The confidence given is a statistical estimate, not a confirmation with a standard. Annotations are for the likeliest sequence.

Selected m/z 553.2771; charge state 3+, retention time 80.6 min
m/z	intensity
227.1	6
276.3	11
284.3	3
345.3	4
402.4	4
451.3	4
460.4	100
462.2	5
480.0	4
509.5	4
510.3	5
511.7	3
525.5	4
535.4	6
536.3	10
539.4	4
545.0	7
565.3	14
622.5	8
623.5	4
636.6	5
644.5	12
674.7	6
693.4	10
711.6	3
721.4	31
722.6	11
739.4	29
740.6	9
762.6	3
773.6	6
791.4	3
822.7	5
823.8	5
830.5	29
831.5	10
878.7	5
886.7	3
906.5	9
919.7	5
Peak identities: y3 +NLR at 402.4; y4 +Y at 565.3; y5 +A at 636.6; y6 +G at 693.4; y7 +E at 822.7; y8 +P at 919.7; y8^2 at 460.4; y12^2 at 674.7; b4 at 539.4; b6 +TV at 739.4; b5-18 at 622.5; b6-18 at 721.4; b5-18 iso1 at 623.5; b6-18 iso1 at 722.6
Best match: YFEVTVPEGAYNLR (confidence 0.99)
Modified residues: none
Chemical formula: C77H112N18O23
Matched intensity: 58%
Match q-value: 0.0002
From protein: Matrix-associated zinc metalloprotease FibA (fibA, Q1CZD2)
Location: 547-560
Species: Myxococcus xanthus
Observed mass: 1656.809 Da

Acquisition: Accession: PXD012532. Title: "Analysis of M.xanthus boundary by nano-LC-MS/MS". The sample originates from Myxococcus xanthus DK 1622. Sample conditions: strain: DK1622; material: colony cells from interaction zone; medium: CTT agar (1.5%); pairing: wild type with wild type (non-boundary); genotype: wild type. The digesting enzyme was trypsin. The instrument was LTQ Orbitrap Velos, and the fragmentation method was CID. Fragment masses are of low resolution, good to about 0.5 m/z.